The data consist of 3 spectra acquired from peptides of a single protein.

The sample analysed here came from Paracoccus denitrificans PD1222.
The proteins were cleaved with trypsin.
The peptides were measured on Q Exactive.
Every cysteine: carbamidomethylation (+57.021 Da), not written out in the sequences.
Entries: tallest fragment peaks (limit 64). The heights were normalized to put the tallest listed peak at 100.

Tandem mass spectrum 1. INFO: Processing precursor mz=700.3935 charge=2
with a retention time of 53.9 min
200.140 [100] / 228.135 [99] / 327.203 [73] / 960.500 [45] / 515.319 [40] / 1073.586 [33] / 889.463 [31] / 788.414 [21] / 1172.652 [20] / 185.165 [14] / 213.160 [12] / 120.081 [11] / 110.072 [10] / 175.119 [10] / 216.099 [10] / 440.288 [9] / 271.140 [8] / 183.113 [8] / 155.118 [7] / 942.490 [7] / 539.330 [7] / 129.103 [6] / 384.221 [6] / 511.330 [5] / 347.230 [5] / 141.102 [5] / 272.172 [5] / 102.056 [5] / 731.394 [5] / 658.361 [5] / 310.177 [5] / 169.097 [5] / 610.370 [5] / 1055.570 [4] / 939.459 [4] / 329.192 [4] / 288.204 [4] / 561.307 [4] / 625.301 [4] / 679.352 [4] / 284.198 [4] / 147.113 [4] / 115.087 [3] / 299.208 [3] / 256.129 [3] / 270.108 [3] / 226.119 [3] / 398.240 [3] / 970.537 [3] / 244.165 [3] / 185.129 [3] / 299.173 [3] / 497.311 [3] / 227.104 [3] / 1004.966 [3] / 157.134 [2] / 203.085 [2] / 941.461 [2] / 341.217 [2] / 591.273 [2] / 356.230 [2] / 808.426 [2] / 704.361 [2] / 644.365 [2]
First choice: NIVIATGSEPASLK (very high)
Ion assignments:
* 147.113 = y1
* 347.230 = y3
* 515.319 = y5
* 644.365 = y6
* 731.394 = y7
* 788.414 = y8
* 889.463 = y9
* 960.500 = y10
* 1073.586 = y11
* 1172.652 = y12
* 228.135 = b2
* 327.203 = b3
* 440.288 = b4
* 129.103 = y1-H2O
* 497.311 = y5-H2O
* 942.490 = y10-H2O
* 1055.570 = y11-H2O
* 310.177 = b3-NH3
* 200.140 = a2
* 299.208 = a3
* 141.102 = int PA-CO
* 157.134 = int IA-CO
* 169.097 = int PA
* 185.129 = int IA
* 185.165 = int IV-CO
* 213.160 = int IV
* 227.104 = int EP
* 256.129 = int PAS
* 284.198 = int VIA
* 102.056 = imm(E)

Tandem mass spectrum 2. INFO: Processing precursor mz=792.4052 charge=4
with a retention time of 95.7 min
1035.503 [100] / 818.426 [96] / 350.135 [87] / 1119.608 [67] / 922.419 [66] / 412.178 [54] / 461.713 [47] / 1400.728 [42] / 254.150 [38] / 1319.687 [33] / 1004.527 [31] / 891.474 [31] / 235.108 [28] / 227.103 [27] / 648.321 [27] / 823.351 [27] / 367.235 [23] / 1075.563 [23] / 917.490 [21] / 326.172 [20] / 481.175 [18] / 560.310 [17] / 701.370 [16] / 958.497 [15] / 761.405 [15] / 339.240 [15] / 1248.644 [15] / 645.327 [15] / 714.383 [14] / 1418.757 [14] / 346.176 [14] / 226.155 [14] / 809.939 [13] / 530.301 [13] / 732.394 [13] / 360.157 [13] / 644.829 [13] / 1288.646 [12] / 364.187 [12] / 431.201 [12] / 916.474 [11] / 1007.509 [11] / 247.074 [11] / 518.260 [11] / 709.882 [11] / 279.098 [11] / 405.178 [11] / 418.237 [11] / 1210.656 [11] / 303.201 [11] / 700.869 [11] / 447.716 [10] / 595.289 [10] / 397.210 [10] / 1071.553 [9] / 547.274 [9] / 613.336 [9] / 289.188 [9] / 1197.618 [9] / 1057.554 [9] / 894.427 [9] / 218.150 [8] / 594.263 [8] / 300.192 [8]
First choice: HGHVNYDVIPGVIYTTPEVASVGLTEEAAK (very high)
Ion assignments:
* 218.150 = y2
* 289.188 = y3
* 547.274 = y5
* 648.321 = y6
* 761.405 = y7
* 818.426 = y8
* 917.490 = y9
* 1004.527 = y10
* 1075.563 = y11
* 1400.728 = y14
* 700.869 = y14^2+
* 823.351 = b7
* 412.178 = b7^2+
* 922.419 = b8
* 461.713 = b8^2+
* 1035.503 = b9
* 518.260 = b9^2+
* 595.289 = b11^2+
* 1288.646 = b12
* 644.829 = b12^2+
* 701.370 = b13^2+
* 1007.509 = b29^3+
* 1057.554 = y11-H2O
* 894.427 = a8
* 227.103 = int PE
* 254.150 = int PGV
* 279.098 = int YD
* 326.172 = int PEV
* 367.235 = int VIPG
* 397.210 = int PEVA
* 530.301 = int PGVIY
* 645.327 = b12^2+ 13C

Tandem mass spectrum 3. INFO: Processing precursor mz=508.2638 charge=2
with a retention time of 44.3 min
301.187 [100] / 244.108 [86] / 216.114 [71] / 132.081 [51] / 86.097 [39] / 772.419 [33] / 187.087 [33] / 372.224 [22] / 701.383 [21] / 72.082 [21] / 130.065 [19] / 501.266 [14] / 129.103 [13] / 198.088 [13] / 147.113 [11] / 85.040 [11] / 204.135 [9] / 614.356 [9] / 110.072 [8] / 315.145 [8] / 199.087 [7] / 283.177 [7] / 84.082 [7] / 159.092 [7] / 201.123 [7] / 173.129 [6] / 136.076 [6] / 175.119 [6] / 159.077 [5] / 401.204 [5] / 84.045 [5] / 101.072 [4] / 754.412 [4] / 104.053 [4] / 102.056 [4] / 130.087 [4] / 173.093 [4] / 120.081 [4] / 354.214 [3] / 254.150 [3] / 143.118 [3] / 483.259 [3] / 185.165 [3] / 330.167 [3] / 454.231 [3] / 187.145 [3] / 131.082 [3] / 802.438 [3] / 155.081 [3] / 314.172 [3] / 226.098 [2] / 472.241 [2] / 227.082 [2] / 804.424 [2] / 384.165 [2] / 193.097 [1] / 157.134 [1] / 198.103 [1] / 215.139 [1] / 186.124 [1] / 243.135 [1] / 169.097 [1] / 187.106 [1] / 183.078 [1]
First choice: GWASIEAPGK (very high)
Ion assignments:
* 147.113 = y1
* 204.135 = y2
* 301.187 = y3
* 372.224 = y4
* 501.266 = y5
* 614.356 = y6
* 701.383 = y7
* 772.419 = y8
* 244.108 = b2
* 315.145 = b3
* 129.103 = y1-H2O
* 130.087 = y1-NH3
* 186.124 = y2-H2O
* 187.106 = y2-NH3
* 283.177 = y3-H2O
* 354.214 = y4-H2O
* 483.259 = y5-H2O
* 754.412 = y8-H2O
* 226.098 = b2-H2O
* 384.165 = b4-H2O
* 216.114 = a2
* 131.082 = int AS-CO
* 155.081 = int PG
* 159.077 = int AS
* 169.097 = int AP
* 173.129 = int SI-CO
* 201.123 = int SI
* 215.139 = int IE-CO
* 243.135 = int IE
* 314.172 = int IEA
* 330.167 = int SIE
* 401.204 = int ASIE
* 84.045 = imm(E-H2O)
* 84.082 = imm(K-NH3)
* 86.097 = imm(L/I)
* 102.056 = imm(E)
* 159.092 = imm(W)

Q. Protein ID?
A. Dihydrolipoyl dehydrogenase (Pden_0551, A1AZG9).

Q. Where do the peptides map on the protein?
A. GWASIEAPGK (113-122), NIVIATGSEPASLK (134-147), HGHVNYDVIPGVIYTTPEVASVGLTEEAAK (337-366).

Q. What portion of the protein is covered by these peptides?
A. The peptides include 54 of the 464 residues of the protein (12%).